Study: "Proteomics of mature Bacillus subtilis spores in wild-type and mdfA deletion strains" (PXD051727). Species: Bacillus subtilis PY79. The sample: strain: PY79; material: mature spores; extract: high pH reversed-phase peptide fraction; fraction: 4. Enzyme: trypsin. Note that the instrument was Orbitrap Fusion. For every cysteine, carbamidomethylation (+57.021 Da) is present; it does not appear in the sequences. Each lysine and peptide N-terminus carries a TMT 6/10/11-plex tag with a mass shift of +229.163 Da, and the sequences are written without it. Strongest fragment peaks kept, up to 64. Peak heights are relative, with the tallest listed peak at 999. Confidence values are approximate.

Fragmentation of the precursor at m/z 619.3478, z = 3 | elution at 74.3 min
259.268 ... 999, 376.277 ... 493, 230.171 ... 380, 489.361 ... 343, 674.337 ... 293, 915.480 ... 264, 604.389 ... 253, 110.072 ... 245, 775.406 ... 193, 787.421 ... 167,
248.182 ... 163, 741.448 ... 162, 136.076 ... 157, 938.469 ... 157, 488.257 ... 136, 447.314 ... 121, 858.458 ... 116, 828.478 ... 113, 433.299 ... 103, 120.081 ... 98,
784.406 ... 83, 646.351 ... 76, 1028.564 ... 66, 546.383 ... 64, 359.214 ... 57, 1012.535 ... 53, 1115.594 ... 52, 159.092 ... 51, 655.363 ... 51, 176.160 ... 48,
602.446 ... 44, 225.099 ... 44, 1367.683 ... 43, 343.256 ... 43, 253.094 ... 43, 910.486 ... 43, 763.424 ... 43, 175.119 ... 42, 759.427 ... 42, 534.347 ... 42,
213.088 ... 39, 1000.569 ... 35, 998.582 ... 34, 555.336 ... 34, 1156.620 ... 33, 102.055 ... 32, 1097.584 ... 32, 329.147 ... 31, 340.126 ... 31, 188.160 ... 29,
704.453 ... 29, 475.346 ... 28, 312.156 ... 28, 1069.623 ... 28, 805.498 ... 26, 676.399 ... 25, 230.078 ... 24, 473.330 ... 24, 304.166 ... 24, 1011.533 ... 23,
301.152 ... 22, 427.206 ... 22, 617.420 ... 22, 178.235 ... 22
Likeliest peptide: EEWIAGLSHDLK
Estimated probability: 0.99
Modified residues: only the fixed ones | Chemical formula: C79[13C]8H136N18[15N]2O24 | Explained intensity: 53% | Backbone bonds with an ion: 11 of 11 | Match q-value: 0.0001 | Source protein: Sensor histidine kinase YvrG (yvrG, O34989) | Organism: Bacillus subtilis | Neutral mass: 1855.022 Da
Peaks accounted for:
102.06,immonium E
110.07,immonium H
159.09,immonium W
225.10,SH internal
230.17,tag ion
253.09,HD internal
340.13,SHD internal
359.21,b1
376.28,y1
488.26,b2
489.36,y2
604.39,y3
674.34,b3
741.45,y4
759.43,a4
787.42,b4
828.48,y5
858.46,b5
915.48,b6
998.58,y7
1000.57,a7
1028.56,b7
1069.62,y8
1097.58,b8-H2O
1115.59,b8
1367.68,b10